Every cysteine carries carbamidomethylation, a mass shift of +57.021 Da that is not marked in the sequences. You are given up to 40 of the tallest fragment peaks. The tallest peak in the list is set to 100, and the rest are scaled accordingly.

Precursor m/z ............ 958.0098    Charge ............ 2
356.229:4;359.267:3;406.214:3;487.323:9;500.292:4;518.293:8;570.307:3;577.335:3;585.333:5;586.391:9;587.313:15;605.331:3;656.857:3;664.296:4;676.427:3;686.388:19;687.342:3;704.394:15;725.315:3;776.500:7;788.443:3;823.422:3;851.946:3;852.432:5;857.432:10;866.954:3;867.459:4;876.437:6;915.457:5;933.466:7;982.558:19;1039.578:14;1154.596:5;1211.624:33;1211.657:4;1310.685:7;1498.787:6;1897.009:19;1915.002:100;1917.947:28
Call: VLGFTSVGDGPPSDVLQVK 99%
Modified residues: none | Elemental formula: C86H139N21O28 | Theoretical neutral mass: 1914.0098 Da | Mass error: -2.5 ppm | Intensity explained: 73% | Order taken from the database: V1-L2, S13-D14, L16-K19
Explained peaks: 356.229 = y3-H2O, 487.323 = y4, 500.292 = b5-H2O, 518.293 = b5, 577.335 = a6, 586.391 = y5, 587.313 = b6-H2O, 605.331 = b6, 686.388 = b7-H2O, 704.394 = b7, 788.443 = y7, 823.422 = y16++, 851.946 = y17++, 876.437 = b9, 915.457 = b10-H2O, 933.466 = b10, 982.558 = y9, 1039.578 = y10, 1154.596 = y11, 1211.624 = y12, 1310.685 = y13, 1498.787 = y15, 1915.002 = precursor

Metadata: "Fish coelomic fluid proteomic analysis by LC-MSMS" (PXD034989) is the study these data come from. Digestion: trypsin. The instrument was timsTOF Pro.